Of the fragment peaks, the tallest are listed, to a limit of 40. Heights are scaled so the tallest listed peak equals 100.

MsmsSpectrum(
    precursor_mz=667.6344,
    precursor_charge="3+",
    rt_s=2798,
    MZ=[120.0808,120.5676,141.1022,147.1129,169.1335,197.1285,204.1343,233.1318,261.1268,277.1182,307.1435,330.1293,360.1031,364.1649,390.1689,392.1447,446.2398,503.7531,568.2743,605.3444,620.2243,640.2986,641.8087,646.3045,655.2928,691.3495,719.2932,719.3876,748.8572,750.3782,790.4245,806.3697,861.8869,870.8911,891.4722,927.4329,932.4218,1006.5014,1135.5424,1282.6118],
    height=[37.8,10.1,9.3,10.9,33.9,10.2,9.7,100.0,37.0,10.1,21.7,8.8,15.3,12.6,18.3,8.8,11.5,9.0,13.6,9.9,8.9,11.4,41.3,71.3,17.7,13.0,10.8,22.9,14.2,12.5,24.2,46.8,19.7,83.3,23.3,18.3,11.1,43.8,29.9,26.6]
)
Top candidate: M[Oxidation]LEDDVFEDTANK[Carbamidomethyl]IC[Carbamidomethyl]K (prob. 65%) or M[Oxidation]LEDDVFEDTANKIC[Carbamidomethyl]K[Carbamidomethyl] (prob. 10%)
These differ only in where the modification sits.
Marked peaks (top candidate): 233.1318 a2+, 870.8911 y14++, 646.3045 precursor-CH4SO+++, 806.3697 y13++, 1006.5014 y8+, 641.8087 y10++, 120.0808 imm F, 261.1268 b2+, 1135.5424 y9+, 1282.6118 y10+, 790.4245 y6+, 891.4722 y7+, 719.3876 y5+, 307.1435 y2+, 861.8869 y14-H2O++, 927.4329 y15++, 390.1689 b3+, 655.2928 b6-CH4SO+, 360.1031 int EDD, 748.8572 y12++, 568.2743 y9++, 691.3495 y11++, 446.2398 y7++, 147.1129 y1+, 719.2932 b6+, 197.1285 b2-CH4SO+, 277.1182 int FE, 605.3444 y4+, 503.7531 y8++, 620.2243 b5+, 392.1447 int FED, 330.1293 int DDV

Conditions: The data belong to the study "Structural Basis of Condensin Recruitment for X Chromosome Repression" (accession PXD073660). Sample species: Caenorhabditis elegans. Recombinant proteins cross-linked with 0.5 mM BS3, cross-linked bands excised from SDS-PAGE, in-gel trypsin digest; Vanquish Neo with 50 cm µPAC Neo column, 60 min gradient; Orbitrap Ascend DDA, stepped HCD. Sample details: treatment: BS3 cross-linking; dose: 0.5 mM BS3; extract: in-gel trypsin digest of cross-linked bands. The digest was prepared with trypsin. Instrument of acquisition: Orbitrap Ascend.